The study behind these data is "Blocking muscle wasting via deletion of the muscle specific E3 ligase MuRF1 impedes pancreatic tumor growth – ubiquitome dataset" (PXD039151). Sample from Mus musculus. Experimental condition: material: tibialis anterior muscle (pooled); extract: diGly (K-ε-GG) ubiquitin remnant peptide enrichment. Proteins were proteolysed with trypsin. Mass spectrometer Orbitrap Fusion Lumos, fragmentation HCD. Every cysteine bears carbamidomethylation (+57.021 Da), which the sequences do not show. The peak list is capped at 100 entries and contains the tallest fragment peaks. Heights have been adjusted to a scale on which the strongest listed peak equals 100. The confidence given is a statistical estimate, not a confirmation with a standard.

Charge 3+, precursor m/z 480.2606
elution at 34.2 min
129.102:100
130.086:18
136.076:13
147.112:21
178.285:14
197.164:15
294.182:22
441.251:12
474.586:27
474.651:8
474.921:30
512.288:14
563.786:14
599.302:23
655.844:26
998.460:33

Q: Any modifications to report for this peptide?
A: No modification to report.

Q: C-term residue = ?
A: Lysine [K].

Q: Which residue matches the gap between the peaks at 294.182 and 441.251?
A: Difference 147.069, in line with phenylalanine (F) (residue mass 147.068).

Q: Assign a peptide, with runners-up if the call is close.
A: {"KIAKDEGANAFFK": 0.99}

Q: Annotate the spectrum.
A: y1-H2O at 129.102, y1-NH3 at 130.086, y1 at 147.112, y2 at 294.182, y3 at 441.251, parent-NH3^3+ at 474.586, parent-NH3^3+ isotope at 474.921, y4 at 512.288, y10^2+ at 563.786, y11^2+ at 599.302, y12^2+ at 655.844, y9 at 998.460